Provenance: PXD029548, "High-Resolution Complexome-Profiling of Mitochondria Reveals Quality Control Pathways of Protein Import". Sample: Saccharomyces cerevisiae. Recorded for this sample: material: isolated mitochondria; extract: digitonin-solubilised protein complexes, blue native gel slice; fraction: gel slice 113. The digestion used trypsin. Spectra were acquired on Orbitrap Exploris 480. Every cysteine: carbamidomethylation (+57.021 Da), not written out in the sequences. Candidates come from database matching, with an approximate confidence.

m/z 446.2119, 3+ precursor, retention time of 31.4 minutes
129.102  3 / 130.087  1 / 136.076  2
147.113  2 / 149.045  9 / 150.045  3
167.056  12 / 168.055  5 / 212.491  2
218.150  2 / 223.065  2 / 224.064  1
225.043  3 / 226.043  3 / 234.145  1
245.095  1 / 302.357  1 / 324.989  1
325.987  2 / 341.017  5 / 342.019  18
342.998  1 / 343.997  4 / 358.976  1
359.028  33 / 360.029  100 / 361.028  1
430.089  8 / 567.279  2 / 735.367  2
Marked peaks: 129.10 y_1-H2O | 567.28 y_5 | 147.11 y_1 | 136.08 imm. Y | 218.15 y_2 | 735.37 y_7 | 130.09 y_1-NH3
Proposed sequence: DNKPM[Oxidation]PADAYAK
Estimated probability: 0.90
Molecular formula: C57H89N15O20S
Calculated monoisotopic mass: 1335.6129 Da
From protein: NADPH-dependent 1-acyldihydroxyacetone phosphate reductase (AYR1, P40471)
Position in protein: 224-235
Order taken from the database: D1-M5, P6-A7, D8-Y10